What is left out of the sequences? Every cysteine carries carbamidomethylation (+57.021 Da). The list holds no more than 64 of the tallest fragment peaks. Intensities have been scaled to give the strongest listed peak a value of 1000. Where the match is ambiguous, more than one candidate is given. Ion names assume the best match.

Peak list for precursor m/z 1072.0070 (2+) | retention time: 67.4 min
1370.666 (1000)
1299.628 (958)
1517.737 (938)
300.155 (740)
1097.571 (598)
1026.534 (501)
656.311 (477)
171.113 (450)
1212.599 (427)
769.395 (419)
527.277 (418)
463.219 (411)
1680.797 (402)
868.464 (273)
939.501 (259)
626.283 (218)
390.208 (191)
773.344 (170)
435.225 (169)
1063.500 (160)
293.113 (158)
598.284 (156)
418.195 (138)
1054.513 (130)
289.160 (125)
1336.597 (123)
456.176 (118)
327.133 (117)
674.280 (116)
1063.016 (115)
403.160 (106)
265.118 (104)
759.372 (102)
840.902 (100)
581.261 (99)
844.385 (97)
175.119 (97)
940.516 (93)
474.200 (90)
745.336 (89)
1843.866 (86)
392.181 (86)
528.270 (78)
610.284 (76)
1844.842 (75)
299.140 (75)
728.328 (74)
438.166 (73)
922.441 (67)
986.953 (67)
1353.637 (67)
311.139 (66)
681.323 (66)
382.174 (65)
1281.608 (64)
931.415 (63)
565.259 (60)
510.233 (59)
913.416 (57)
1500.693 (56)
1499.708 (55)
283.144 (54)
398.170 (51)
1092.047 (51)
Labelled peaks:
171.11	b2
175.12	y1
265.12	int EY-CO
283.14	int YF-CO
289.16	y2
293.11	int EY
299.14	int YY-CO
300.16	b3
311.14	int YF
327.13	int YY
382.17	int YFA
390.21	y3
392.18	int VEY
435.23	a4
438.17	int EYY-H2O
456.18	int EYY
463.22	b4
474.20	int YYF
598.28	y11-NH3^2
626.28	b5
656.31	y5
759.37	y14^2
769.40	y6
773.34	b6
840.90	y15^2
844.39	b7
868.46	y7
913.42	b8-H2O
922.44	y16^2
931.42	b8
939.50	y8
986.95	y17^2
1026.53	y9
1063.50	precursor-NH3^2
1097.57	y10
1212.60	y11
1281.61	y12-H2O
1299.63	y12
1353.64	y13-NH3
1370.67	y13
1517.74	y14
1680.80	y15
1843.87	y16
Plausible peptides:
1) AVEYYFASDASAVIEHTNR (99%)
Precursor error: -1.1 ppm; Bonds covered: 16 of 18; Species: Mus musculus

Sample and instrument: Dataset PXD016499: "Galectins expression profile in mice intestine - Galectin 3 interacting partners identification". The sample was sourced from Mus musculus. Experimental condition: strain: C57BL/6; material: jejunum enterocytes. Proteins were proteolysed with trypsin. Spectra were acquired by HCD fragmentation.